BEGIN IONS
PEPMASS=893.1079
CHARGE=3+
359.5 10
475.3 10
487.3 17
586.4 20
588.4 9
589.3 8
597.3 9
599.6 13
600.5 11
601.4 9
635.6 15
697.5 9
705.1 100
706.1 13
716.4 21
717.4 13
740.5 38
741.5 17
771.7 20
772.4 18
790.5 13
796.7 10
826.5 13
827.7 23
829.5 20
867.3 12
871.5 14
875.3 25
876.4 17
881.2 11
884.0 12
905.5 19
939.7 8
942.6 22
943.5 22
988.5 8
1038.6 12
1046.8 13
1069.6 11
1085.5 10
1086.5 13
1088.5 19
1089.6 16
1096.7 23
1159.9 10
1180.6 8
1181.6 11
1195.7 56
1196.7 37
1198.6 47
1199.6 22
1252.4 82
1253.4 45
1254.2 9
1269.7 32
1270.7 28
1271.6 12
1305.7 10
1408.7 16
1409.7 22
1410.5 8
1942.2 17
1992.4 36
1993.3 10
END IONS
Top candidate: TAVSQANAGADVIAPSGMMDGFVQAIR [fairly confident, 90%]
PTMs: none
Molecular formula: C113H185N33O38S2
Precursor error: +0.7 ppm
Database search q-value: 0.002
From protein: Delta-aminolevulinic acid dehydratase (hemB, P77969)
Location: 153-179
Taxon: Synechocystis sp.
Observed mass: 2676.302 Da
Order taken from the database: T1-G9, D11-V12, P15-M19, G21-F22, V23-A25
Ion assignments:
- y3 or b4, 359.5
- y4 or b5, 487.3
- y5, 586.4
- b14(2+), 635.6
- y13(2+), 705.1
- y6-NH3, 716.4
- y6-NH3 13C, 717.4
- y14(2+), 740.5
- y7, 790.5
- b10, 871.5
- y8, 905.5
- y18(2+), 939.7
- b22(2+), 1046.8
- b12, 1085.5
- b24(2+) or y23(2+), 1159.9
- b13-H2O, 1180.6
- b25(2+), 1195.7
- b13, 1198.6
- b13 13C, 1199.6
- b26(2+), 1252.4
- b14, 1269.7
- b14 13C, 1270.7
- y13, 1408.7

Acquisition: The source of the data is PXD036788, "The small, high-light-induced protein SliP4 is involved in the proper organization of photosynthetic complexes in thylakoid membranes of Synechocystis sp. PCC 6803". The sample analysed here came from Synechocystis sp. PCC 6803. enzyme=trypsin. The peptides were measured on LTQ Orbitrap Velos. The fragment scans are low resolution (about ±0.5 m/z).